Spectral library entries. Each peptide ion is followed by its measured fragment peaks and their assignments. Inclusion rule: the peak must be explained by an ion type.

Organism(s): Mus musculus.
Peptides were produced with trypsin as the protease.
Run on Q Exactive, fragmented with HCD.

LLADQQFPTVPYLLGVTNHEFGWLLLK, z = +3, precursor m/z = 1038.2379
227.175;18.82 = b2 / 244.092;6.12 = int DQ / 257.124;6.72 = int QQ / 260.197;6.28 = y2 / 261.121;5.46 = int PY /
280.166;7.08 = int PTV-H2O / 298.175;4.29 = int PTV / 298.211;5.32 = b3 / 300.155;4.32 = int LAD / 315.130;8.41 = int ADQ /
372.151;9.01 = int DQQ / 373.281;7.60 = y3 / 374.207;8.16 = int PYL / 413.240;8.90 = b4 / 428.213;6.71 = int LADQ /
443.187;7.59 = int ADQQ / 486.366;6.36 = y4 / 487.290;5.23 = int PYLL / 519.219;4.51 = int DQQF / 541.299;8.88 = b5 /
643.382;6.51 = int PYLLGV / 652.334;6.35 = b6-NH3 / 669.359;12.91 = b6 / 671.372;5.35 = int PTVPYL / 729.473;4.23 = y6 /
798.413;6.90 = b7-H2O / 799.403;6.95 = b7-NH3 / 816.425;17.49 = b7 / 876.534;5.58 = y7 / 992.045;4.40 = y17-NH3++ /
1000.555;64.02 = y17++ / 1005.574;4.63 = y8 / 1050.090;8.20 = y18++ / 1100.612;5.49 = y19++ / 1113.593;4.92 = b10 /
1140.137;4.59 = y20-H2O++ / 1140.631;9.62 = y20-NH3++ / 1142.639;5.48 = y9 / 1149.140;100.00 = y20++ / 1222.680;38.23 = y21++ /
1256.679;6.03 = y10 / 1278.199;11.27 = y22-NH3++ / 1286.709;5.16 = y22++ / 1342.226;4.32 = y23-NH3++ / 1357.728;17.72 = y11 /
1456.797;4.57 = y12 / 1513.818;24.33 = y13 / 1626.905;13.37 = y14 / 2000.119;27.36 = y17
Match probability: 99%

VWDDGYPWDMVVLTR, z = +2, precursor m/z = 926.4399
136.076;9.97 = imm. Y / 159.092;5.85 = imm. W / 175.119;3.22 = y1 / 258.161;6.66 = a2 / 276.167;2.91 = y2 /
286.155;7.91 = b2 / 288.083;2.85 = int DDG / 302.113;3.39 = int WD / 336.119;5.86 = int DGY / 389.252;4.15 = y3 /
399.166;1.93 = int PWD / 401.183;5.12 = b3 / 417.142;2.55 = int WDD / 451.146;6.53 = int DDGY / 488.321;4.30 = y4 /
516.211;2.30 = b4 / 558.799;2.79 = y9++ / 573.234;2.08 = b5 / 587.388;2.13 = y5 / 708.299;5.93 = a6 /
718.427;7.63 = y6 / 736.289;4.41 = b6 / 833.463;3.83 = y7 / 1019.533;3.56 = y8 / 1116.590;100.00 = y9 /
1279.652;5.17 = y10 / 1336.675;9.34 = y11 / 1451.694;8.61 = y12 / 1566.727;16.46 = y13
Match probability: 99%

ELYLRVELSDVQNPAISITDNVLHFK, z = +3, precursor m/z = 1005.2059
212.104;14.40 = int NP / 215.139;15.48 = a2 / 243.110;6.54 = int QN / 243.134;5.86 = b2 / 283.141;7.92 = int NPA /
294.182;18.23 = y2 / 431.242;18.82 = y3 / 544.324;8.07 = y4 / 723.385;19.75 = b12++ / 727.904;24.68 = y13++ /
757.433;8.42 = y6 / 771.895;18.24 = b13-NH3++ / 780.407;21.95 = b13++ / 855.943;7.77 = b15-NH3++ / 872.465;6.35 = y7 /
903.492;15.12 = b7 / 973.515;53.47 = y8 / 1016.573;16.77 = b8 / 1086.606;29.52 = y9 / 1173.630;100.00 = y10 /
1200.622;6.35 = b10-H2O / 1218.638;48.07 = b10 / 1286.717;35.77 = y11 / 1317.700;37.92 = b11 / 1357.745;14.33 = y12 /
1445.764;40.89 = b12 / 1454.796;53.03 = y13 / 1542.789;6.17 = b13-NH3 / 1559.808;50.78 = b13 / 1568.849;6.87 = y14 /
1727.899;14.27 = b15
Match probability: 99%